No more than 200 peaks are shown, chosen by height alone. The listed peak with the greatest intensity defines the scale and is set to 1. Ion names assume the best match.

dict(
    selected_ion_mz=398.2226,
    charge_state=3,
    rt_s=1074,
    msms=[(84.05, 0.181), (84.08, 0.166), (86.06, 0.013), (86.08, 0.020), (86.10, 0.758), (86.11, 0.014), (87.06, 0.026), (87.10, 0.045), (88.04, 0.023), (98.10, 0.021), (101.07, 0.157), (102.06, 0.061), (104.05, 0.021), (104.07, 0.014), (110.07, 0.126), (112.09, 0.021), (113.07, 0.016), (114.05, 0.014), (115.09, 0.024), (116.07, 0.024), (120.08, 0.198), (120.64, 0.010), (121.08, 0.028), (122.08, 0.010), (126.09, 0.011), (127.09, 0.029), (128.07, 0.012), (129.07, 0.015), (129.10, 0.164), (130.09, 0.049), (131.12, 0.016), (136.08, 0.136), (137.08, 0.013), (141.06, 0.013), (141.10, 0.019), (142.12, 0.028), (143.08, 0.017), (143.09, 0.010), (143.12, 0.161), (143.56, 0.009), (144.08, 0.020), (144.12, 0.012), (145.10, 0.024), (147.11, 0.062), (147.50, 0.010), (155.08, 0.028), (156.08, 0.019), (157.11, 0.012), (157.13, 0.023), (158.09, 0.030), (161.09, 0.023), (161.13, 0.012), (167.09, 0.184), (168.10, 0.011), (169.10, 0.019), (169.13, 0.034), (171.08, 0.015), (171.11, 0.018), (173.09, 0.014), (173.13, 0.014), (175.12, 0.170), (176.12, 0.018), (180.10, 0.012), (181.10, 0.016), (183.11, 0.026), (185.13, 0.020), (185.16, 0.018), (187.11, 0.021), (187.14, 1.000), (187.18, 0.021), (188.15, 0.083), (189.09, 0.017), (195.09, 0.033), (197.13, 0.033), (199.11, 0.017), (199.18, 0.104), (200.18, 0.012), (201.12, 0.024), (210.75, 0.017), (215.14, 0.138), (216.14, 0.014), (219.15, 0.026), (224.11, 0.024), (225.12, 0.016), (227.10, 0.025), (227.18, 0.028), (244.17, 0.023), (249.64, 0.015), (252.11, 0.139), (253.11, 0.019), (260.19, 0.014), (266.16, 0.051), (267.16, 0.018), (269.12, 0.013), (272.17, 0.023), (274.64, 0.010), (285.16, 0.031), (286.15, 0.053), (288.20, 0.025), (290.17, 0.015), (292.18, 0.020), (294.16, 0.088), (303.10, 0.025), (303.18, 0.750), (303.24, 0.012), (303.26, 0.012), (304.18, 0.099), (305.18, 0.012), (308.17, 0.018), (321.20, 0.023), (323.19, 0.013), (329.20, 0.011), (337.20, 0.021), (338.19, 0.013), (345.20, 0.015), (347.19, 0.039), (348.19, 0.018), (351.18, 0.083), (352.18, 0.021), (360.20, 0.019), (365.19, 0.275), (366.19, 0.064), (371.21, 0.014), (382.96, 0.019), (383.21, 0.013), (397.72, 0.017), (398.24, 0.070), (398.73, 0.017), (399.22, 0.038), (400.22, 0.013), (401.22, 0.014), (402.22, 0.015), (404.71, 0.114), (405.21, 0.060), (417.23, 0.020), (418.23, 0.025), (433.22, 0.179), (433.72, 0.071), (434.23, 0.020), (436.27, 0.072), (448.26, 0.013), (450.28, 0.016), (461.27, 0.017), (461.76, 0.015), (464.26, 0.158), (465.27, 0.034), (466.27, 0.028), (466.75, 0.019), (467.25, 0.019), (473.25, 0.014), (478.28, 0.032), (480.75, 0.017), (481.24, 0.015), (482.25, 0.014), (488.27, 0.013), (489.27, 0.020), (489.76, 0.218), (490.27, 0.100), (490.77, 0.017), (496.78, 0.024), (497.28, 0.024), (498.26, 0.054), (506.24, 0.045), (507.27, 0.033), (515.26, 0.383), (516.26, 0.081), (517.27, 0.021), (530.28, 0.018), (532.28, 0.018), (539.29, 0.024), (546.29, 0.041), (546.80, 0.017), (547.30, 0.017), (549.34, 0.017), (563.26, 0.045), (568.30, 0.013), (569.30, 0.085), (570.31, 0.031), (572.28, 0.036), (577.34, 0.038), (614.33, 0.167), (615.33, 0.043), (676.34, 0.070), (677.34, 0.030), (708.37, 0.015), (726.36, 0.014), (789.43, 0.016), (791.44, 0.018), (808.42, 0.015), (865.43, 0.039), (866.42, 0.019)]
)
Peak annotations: 175.12 y1 +R, 303.18 y2 +Q, 515.26 y4 +PD, 614.33 y5 +V, 404.71 y6++ +H[Carbamidomethyl], 865.43 y7 +G, 433.22 y7++, 489.76 y8++ +I, 215.14 b2 +TL, 290.17 b5++ +IGH[Carbamidomethyl], 158.09 y1-NH3, 286.15 y2-NH3, 480.75 y8-H2O++, 197.13 b2-H2O, 187.14 a2, 143.12 internal IG-CO, 171.11 internal IG, 199.18 internal LI-CO, 224.11 internal GH[Carbamidomethyl]-CO, 227.18 internal LI, 252.11 internal GH[Carbamidomethyl], 266.16 internal H[Carbamidomethyl]V-CO, 294.16 internal H[Carbamidomethyl]V, 351.18 internal GH[Carbamidomethyl]V, 365.19 internal IGH[Carbamidomethyl], 464.26 internal IGH[Carbamidomethyl]V, 478.28 internal LIGH[Carbamidomethyl], 506.24 internal H[Carbamidomethyl]VPD, 84.05 immonium Q-NH3, 86.10 immonium L/I, 88.04 immonium D, 101.07 immonium Q, 110.07 immonium H, 112.09 immonium R-NH3, 87.10 immonium L/I iso1, 144.12 internal IG-CO iso1, 188.15 a2 iso1, 200.18 internal LI-CO iso1, 216.14 b2 iso1, 304.18 y2 iso1, 305.18 y2 iso2, 352.18 internal GH[Carbamidomethyl]V iso1, 366.19 internal IGH[Carbamidomethyl] iso1, 405.21 y6++ iso1, 433.72 y7++ iso1, 434.23 y7++ iso2, 465.27 internal IGH[Carbamidomethyl]V iso1, 490.27 y8++ iso1, 490.77 y8++ iso2, 516.26 y4 iso1, 615.33 y5 iso1
Candidate sequences:
1. TLIGH[Carbamidomethyl]VPDQR (0.75)

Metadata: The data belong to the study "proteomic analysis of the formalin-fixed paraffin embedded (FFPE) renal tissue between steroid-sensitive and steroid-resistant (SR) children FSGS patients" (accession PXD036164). In terms of species, the sample is from Homo sapiens. Recorded for this sample: material: kidney biopsy, formalin-fixed paraffin-embedded; clinical group: focal segmental glomerulosclerosis (children). enzyme=trypsin. Instrument: Q Exactive HF; fragmentation: HCD.